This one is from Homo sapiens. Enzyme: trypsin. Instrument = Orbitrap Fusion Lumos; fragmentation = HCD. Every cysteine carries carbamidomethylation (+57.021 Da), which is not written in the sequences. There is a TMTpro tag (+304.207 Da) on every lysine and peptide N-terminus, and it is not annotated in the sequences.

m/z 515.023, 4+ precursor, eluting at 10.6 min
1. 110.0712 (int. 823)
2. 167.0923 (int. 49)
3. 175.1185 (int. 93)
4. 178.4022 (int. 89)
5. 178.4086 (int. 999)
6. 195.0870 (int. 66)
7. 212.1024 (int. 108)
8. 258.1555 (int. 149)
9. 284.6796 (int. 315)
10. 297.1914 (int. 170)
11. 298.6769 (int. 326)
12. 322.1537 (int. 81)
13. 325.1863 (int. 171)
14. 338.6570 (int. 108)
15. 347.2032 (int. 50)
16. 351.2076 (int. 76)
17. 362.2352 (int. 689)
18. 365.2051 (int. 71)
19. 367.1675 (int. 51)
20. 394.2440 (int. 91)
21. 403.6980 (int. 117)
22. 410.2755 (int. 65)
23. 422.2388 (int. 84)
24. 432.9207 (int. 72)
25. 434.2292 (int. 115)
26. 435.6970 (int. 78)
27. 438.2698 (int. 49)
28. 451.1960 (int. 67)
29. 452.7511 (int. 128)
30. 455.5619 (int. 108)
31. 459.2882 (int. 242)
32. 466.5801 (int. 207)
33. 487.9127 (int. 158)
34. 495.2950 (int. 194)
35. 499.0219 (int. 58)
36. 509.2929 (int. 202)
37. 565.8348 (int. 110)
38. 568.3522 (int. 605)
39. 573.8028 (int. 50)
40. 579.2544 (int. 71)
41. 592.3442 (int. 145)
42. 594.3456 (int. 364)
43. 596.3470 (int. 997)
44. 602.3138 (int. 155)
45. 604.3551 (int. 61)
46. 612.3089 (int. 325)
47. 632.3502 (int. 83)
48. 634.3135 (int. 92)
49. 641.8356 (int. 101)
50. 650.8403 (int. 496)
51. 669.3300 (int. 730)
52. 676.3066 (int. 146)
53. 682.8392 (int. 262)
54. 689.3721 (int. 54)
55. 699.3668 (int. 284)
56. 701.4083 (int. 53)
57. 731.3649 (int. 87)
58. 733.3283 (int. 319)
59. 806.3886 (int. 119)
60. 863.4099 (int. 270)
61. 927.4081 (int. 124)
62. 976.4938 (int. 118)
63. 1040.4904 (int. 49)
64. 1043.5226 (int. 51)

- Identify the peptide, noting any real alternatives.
  GPHPPGGLLGHGPQEM(ox)R
Confidence in the match: 99%

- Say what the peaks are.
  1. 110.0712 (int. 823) immonium H
2. 167.0923 (int. 49) internal-GH-CO
3. 175.1185 (int. 93) y1
4. 178.4022 (int. 89) ?
5. 178.4086 (int. 999) ?
6. 195.0870 (int. 66) internal-GH
7. 212.1024 (int. 108) internal-PGG
8. 258.1555 (int. 149) y2-CH4SO
9. 284.6796 (int. 315) ?
10. 297.1914 (int. 170) ?
11. 298.6769 (int. 326) b3 2+
12. 322.1537 (int. 81) y2
13. 325.1863 (int. 171) internal-PGGL
14. 338.6570 (int. 108) y5 2+
15. 347.2032 (int. 50) b4 2+
16. 351.2076 (int. 76) ?
17. 362.2352 (int. 689) b1
18. 365.2051 (int. 71) ?
19. 367.1675 (int. 51) y6 2+
20. 394.2440 (int. 91) ?
21. 403.6980 (int. 117) y7-CH4SO 2+
22. 410.2755 (int. 65) ?
23. 422.2388 (int. 84) internal-PPGGL
24. 432.9207 (int. 72) ?
25. 434.2292 (int. 115) ?
26. 435.6970 (int. 78) y7 2+
27. 438.2698 (int. 49) internal-PGGLL
28. 451.1960 (int. 67) y3
29. 452.7511 (int. 128) b7 2+
30. 455.5619 (int. 108) y13 3+
31. 459.2882 (int. 242) b2
32. 466.5801 (int. 207) ?
33. 487.9127 (int. 158) y14 3+
34. 495.2950 (int. 194) internal-PGGLLG
35. 499.0219 (int. 58) precursor-CH4SO 4+
36. 509.2929 (int. 202) b8 2+
37. 565.8348 (int. 110) b9 2+
38. 568.3522 (int. 605) a3
39. 573.8028 (int. 50) ?
40. 579.2544 (int. 71) y4
41. 592.3442 (int. 145) ?
42. 594.3456 (int. 364) b10 2+
43. 596.3470 (int. 997) b3
44. 602.3138 (int. 155) y12-CH4SO 2+
45. 604.3551 (int. 61) ?
46. 612.3089 (int. 325) y5-CH4SO
47. 632.3502 (int. 83) ?
48. 634.3135 (int. 92) y12 2+
49. 641.8356 (int. 101) ?
50. 650.8403 (int. 496) y13-CH4SO 2+
51. 669.3300 (int. 730) y6-CH4SO
52. 676.3066 (int. 146) y5
53. 682.8392 (int. 262) y13 2+
54. 689.3721 (int. 54) ?
55. 699.3668 (int. 284) y14-CH4SO 2+
56. 701.4083 (int. 53) ?
57. 731.3649 (int. 87) y14 2+
58. 733.3283 (int. 319) y6
59. 806.3886 (int. 119) y7-CH4SO
60. 863.4099 (int. 270) y8-CH4SO
61. 927.4081 (int. 124) y8
62. 976.4938 (int. 118) y9-CH4SO
63. 1040.4904 (int. 49) y9
64. 1043.5226 (int. 51) ?

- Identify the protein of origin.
  pre-mRNA 3' end processing protein WDR33 (WDR33, Q9C0J8), residues 812 to 828.

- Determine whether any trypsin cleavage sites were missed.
  No site was missed.

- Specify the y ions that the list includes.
  y1, y2, y3, y4, y5, y6, y7, y8, y9, y12, y13 and y14.